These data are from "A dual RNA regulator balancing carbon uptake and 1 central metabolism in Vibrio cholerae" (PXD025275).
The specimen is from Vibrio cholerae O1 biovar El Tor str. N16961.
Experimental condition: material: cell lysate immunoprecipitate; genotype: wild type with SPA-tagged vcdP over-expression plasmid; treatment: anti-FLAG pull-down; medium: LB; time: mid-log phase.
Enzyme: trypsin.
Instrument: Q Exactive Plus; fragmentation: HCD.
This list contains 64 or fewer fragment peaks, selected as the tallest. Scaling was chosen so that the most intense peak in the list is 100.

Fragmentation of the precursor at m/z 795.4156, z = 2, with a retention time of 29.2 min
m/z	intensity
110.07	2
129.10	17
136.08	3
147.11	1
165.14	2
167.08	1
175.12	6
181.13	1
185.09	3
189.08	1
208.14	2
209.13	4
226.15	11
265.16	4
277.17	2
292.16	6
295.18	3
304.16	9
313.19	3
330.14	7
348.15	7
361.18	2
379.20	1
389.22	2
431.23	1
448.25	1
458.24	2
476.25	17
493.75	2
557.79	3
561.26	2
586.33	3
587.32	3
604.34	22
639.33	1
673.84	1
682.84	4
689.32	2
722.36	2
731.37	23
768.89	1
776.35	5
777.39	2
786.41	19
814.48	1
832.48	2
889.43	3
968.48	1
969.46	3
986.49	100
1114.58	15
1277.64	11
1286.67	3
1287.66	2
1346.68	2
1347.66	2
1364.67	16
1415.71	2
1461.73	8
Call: KPSYKPLSQQEER
P(correct): 0.99
Mods: none
Elemental formula: C69H112N20O23
Theoretical neutral mass: 1588.8209 Da
Mass error: -2.7 ppm
Intensity explained: 89%
Taxon: Vibrio cholerae
Precursor neutral mass: 1588.817 Da
Order not shown by the fragments: Q10-E11
Ions assigned:
136.08,Imm-Y
167.08,internal-PS-H2O
175.12,y1
185.09,internal-PS
208.14,b2-H2O
209.13,b2-NH3
226.15,b2
292.16,internal-YK
295.18,b3-H2O
304.16,y2
313.19,b3
330.14,internal-PSY-H2O
348.15,internal-PSY
361.18,internal-SYK-H2O
379.20,internal-SYK
389.22,internal-YKP
448.25,a4
458.24,b4-H2O
476.25,b4
493.75,y8++
557.79,y9++
561.26,y4
586.33,b5-H2O
587.32,b5-NH3
604.34,b5
639.33,y10++
673.84,y11-H2O++
682.84,y11++
689.32,y5
722.36,y12-H2O++
731.37,y12++
776.35,y6
786.41,prec-H2O++
814.48,b7
889.43,y7
968.48,y8-H2O
969.46,y8-NH3
986.49,y8
1114.58,y9
1277.64,y10
1286.67,b11
1346.68,y11-H2O
1364.67,y11
1415.71,b12
1461.73,y12